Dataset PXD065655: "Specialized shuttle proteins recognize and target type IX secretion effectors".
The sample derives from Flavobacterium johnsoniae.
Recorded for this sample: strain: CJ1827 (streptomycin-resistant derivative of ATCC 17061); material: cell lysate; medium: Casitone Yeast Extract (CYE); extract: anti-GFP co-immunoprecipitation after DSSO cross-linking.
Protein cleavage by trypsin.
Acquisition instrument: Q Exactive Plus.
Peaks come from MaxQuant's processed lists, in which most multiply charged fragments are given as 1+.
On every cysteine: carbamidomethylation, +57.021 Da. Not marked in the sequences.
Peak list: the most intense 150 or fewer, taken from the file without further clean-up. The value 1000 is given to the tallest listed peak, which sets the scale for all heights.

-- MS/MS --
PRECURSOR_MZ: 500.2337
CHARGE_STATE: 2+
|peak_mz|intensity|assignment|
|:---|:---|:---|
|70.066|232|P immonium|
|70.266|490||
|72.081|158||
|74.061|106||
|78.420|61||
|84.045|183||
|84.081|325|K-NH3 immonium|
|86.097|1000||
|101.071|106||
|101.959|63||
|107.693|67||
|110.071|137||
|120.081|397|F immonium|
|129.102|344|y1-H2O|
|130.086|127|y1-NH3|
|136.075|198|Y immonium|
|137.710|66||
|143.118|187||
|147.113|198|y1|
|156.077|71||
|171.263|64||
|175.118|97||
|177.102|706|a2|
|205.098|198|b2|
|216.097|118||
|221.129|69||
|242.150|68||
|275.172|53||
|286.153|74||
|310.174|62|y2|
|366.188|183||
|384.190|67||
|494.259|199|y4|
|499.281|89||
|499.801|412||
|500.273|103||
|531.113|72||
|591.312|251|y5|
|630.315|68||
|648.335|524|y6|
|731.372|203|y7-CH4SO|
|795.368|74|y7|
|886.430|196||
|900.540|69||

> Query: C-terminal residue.
Lysine (K).

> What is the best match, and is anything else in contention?
GFM(+15.99)GPPSYK - 99%